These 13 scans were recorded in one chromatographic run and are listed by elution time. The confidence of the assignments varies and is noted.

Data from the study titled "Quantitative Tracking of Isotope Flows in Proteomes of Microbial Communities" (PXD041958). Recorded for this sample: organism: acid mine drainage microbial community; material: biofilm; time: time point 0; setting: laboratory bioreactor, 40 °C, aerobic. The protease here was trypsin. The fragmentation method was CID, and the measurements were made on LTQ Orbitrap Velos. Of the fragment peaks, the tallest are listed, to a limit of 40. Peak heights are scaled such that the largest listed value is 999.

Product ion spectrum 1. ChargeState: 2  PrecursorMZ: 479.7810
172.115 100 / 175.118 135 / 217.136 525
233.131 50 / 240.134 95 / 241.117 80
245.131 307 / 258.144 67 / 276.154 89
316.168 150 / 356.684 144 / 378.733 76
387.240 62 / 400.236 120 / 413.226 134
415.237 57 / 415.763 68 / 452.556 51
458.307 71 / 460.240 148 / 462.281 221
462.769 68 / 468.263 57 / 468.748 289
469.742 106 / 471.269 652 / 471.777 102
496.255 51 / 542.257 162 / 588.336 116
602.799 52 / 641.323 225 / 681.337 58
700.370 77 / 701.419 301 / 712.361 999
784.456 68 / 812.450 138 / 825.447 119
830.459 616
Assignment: KEIAQLEK
Certainty: 90%
Next best: none
Mods: none
Calculated monoisotopic mass: 957.5495 Da
Precursor error: -2.1 ppm
Intensity explained: 32%
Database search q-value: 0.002
Residues whose order the peaks leave open: A4-L6
Fragment matches:
471.269  precursor-NH3++
830.459  y7
701.419  y6
812.450  b7
588.336  y5
240.134  b2-H2O
276.154  y2
241.117  b2-NH3
784.456  a7
258.144  b2

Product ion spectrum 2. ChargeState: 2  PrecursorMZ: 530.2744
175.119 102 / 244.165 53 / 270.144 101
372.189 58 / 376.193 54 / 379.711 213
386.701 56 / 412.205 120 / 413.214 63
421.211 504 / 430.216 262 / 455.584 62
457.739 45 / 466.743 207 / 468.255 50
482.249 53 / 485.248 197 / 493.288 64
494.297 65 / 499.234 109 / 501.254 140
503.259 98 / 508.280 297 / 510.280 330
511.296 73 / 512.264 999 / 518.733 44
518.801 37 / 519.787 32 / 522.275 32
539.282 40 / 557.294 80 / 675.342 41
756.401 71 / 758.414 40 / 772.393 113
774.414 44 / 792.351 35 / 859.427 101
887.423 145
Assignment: GGVELDLNSR
Certainty: 15%
Next best: EEAKVSPGSR (10%)
Fragment matches for the first candidate:
175.119  y1
376.193  y3

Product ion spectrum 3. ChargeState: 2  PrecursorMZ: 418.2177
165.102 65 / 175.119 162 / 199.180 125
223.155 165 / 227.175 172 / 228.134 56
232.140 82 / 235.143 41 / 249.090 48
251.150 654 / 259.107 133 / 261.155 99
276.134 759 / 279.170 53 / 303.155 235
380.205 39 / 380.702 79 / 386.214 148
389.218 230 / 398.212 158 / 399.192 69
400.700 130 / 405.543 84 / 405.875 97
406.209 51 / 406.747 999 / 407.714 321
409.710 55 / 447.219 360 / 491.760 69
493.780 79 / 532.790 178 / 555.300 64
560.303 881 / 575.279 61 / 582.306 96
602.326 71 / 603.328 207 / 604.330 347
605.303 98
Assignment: FQIGEGKG
Certainty: 60%
Next best: none
Fragment matches:
560.303  y6
276.134  b2
447.219  y5
389.218  b3
259.107  b2-NH3
261.155  y3
380.702  b7++
575.279  b5
409.710  precursor-NH3++

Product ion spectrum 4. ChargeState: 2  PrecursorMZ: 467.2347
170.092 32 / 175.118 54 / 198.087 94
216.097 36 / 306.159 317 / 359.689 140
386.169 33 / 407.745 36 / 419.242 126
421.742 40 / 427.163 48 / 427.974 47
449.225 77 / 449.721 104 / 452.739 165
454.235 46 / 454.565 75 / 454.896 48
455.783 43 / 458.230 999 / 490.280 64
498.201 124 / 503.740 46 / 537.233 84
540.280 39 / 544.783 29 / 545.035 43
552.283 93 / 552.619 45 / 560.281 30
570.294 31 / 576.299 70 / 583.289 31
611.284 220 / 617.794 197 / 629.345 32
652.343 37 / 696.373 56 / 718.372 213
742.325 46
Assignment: QSPMALMR
Certainty: 85%
Next best: none
Mods: none
Calculated monoisotopic mass: 932.4572 Da
Precursor error: -2.5 ppm
Intensity explained: 61%
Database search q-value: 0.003
Residues whose order the peaks leave open: Q1-S2, P3-M4
Fragment matches:
458.230  precursor-H2O++
306.159  y2
611.284  b6-NH3
718.372  y6
359.689  y6++
419.242  y3
498.201  b5-NH3
198.087  b2-H2O
490.280  y4
175.118  y1
427.163  b4-NH3
742.325  b7-NH3
216.097  b2

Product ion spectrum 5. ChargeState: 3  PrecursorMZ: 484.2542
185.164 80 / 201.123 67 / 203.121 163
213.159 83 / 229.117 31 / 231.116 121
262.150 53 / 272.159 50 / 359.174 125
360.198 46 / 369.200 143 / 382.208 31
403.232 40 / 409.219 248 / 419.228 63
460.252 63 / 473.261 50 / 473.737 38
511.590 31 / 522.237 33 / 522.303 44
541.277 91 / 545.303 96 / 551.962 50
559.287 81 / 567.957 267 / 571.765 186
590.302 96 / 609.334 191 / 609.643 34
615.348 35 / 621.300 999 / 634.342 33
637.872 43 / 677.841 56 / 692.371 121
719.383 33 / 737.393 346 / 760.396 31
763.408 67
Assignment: unidentified

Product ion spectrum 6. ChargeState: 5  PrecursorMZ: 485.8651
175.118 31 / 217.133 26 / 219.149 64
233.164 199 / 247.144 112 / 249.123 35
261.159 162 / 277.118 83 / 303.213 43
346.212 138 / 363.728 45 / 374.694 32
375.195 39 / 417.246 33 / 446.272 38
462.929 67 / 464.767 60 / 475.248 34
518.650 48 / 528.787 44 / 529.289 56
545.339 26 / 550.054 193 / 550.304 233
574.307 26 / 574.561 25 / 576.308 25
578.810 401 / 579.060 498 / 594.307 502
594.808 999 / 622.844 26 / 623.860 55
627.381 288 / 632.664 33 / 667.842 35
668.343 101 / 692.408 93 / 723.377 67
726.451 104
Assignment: none found

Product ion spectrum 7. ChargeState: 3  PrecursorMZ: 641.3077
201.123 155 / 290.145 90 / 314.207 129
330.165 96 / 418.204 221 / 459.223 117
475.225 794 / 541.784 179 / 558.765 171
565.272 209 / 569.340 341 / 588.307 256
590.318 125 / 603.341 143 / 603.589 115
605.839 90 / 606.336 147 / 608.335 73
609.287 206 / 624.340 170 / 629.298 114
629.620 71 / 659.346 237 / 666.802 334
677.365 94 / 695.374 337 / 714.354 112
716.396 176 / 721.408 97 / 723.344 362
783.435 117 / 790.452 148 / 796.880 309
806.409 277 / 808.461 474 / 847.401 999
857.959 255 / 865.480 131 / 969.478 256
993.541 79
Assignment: DITFLDTPGHEAFTAMR
Certainty: 90%
Next best: none
Mods: none
Calculated monoisotopic mass: 1920.9040 Da
Precursor error: -1.4 ppm
Intensity explained: 35%
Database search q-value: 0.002
Residues whose order the peaks leave open: D1-I2, P8-R17
Fragment matches:
847.401  y15++
723.344  y13++
666.802  y12++
796.880  y14++
565.272  y15+++
609.287  y11++
558.765  y10++
201.123  a2
590.318  b5
459.223  b4-H2O
330.165  b3

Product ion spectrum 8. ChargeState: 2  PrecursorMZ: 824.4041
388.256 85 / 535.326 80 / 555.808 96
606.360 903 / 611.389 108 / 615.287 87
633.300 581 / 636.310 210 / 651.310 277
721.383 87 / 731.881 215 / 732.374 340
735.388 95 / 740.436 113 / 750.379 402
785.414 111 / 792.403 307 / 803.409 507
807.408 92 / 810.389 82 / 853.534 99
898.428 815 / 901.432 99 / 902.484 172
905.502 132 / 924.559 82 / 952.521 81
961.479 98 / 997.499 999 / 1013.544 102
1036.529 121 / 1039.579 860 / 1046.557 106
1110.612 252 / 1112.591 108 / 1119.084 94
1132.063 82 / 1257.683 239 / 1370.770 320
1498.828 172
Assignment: SWYTIVAPSYFGEK
Certainty: 60%
Next best: none
Fragment matches:
997.499  y9
898.428  y8
633.300  b5-H2O
803.409  b7-H2O
750.379  b6
732.374  b6-H2O
651.310  b5

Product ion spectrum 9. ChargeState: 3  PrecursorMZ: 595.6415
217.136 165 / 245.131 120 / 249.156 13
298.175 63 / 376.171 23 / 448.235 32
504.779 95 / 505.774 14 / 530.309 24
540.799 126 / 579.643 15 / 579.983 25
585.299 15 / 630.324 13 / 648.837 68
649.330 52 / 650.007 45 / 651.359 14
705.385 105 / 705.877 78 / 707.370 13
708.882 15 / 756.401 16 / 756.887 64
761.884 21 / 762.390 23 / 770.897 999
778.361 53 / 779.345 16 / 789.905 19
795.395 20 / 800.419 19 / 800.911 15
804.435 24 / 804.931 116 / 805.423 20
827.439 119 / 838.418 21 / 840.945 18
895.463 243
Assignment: MIMITDLKDTFELSK
Certainty: 90%
Next best: none
Mods: none
Calculated monoisotopic mass: 1783.9100 Da
Precursor error: -4.1 ppm
Intensity explained: 55%
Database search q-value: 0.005
Residues whose order the peaks leave open: T5-D6, L7-K15
Fragment matches:
770.897  y13++
217.136  a2
540.799  y9++
245.131  b2
827.439  y14++
648.837  y11++
762.390  y13-NH3++
376.171  b3

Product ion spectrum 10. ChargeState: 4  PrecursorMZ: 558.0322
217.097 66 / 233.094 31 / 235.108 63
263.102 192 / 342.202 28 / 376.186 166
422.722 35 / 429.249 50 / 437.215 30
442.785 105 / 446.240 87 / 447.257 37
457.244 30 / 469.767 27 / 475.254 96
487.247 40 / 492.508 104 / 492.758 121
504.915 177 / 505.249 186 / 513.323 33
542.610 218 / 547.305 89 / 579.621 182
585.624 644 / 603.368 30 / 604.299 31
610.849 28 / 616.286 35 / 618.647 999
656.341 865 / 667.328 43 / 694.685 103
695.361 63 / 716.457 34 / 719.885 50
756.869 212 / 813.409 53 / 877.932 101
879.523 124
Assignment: FDIVEIPEEFKEEASKYR
Certainty: 90%
Next best: none
Mods: none
Calculated monoisotopic mass: 2228.1001 Da
Precursor error: -0.2 ppm
Intensity explained: 79%
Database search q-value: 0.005
Residues whose order the peaks leave open: P7-R18
Fragment matches:
618.647  y15+++
656.341  y16+++
585.624  y14+++
542.610  y13+++
756.869  y12++
263.102  b2
505.249  y12+++ iso1
504.915  y12+++
376.186  b3
492.758  y16++++ iso1
492.508  y16++++
694.685  y17+++
877.932  y14++
475.254  b4
235.108  a2
813.409  y13++
447.257  a4
604.299  b5
457.244  b4-H2O
342.202  internal IVE

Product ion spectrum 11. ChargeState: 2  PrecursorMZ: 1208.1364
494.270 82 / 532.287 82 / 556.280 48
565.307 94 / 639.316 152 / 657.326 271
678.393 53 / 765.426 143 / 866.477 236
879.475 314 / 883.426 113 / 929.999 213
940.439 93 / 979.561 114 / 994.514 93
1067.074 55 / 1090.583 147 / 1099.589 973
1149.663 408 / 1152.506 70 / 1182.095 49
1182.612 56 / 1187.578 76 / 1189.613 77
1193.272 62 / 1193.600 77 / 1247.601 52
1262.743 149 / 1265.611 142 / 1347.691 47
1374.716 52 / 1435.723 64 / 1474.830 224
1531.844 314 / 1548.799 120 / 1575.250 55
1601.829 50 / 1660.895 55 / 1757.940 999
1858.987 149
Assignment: unidentified

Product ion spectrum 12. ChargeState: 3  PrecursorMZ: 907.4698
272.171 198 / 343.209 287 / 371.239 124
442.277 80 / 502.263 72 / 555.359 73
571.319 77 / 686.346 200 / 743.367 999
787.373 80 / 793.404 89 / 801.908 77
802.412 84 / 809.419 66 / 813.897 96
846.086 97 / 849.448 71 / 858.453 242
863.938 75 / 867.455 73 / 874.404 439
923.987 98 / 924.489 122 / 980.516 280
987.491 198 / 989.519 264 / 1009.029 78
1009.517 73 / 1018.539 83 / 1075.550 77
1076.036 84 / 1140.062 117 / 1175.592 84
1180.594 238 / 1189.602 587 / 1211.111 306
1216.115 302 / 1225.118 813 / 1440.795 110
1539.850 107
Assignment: no peptide assigned

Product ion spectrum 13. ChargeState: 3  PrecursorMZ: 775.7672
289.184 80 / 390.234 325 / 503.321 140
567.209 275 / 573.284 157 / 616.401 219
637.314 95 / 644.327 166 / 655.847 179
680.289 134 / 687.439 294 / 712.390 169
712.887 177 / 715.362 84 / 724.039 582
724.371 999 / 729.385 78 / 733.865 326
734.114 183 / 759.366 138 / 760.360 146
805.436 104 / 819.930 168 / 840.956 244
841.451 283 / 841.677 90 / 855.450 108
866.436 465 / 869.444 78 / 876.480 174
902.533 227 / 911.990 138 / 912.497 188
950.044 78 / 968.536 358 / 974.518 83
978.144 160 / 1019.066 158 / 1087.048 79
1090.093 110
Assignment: no peptide assigned